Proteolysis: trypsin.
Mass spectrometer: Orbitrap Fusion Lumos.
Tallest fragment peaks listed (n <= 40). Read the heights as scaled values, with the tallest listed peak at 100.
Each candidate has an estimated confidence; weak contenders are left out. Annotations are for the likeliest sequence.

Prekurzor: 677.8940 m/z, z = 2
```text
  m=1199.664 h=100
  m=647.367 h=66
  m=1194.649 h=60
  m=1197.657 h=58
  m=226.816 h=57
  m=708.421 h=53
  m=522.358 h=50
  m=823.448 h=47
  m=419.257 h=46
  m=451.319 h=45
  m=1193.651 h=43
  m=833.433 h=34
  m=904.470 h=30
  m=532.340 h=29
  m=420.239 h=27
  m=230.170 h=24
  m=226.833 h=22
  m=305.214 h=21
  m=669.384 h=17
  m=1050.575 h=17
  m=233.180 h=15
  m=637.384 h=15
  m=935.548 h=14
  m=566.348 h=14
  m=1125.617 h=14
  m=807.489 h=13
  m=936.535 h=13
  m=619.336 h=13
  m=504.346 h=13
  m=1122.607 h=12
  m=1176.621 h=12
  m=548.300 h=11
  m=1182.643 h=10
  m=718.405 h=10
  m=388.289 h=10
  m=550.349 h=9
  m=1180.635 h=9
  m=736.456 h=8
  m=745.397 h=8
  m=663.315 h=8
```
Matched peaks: intact tag (305.214) | b1 (419.257) | y1 (451.319) | a2 (504.346) | y2 (522.358) | b2 (532.340) | y3 (637.384) | b3 (647.367) | precursor-NH3²⁺ (669.384) | y4 (708.421) | b4 (718.405) | y5 (823.448) | b5 (833.433) | b6 (904.470) | y6 (936.535)
Proposed peptide: (+304.21)-NIN(+0.98)ADAK(+304.21)
P(correct): 0.99
Modified residues: a TMTpro tag on the N-terminus, deamidation on N3 and a TMTpro tag on K7
Elemental formula: C46[13C]14H101N11[15N]4O19
Mass error: -1.1 ppm
Cleavages seen: 6 of 6
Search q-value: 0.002
Species: Bdellovibrio bacteriovorus
Neutral mass: 1353.773 Da
Order not shown by the fragments: none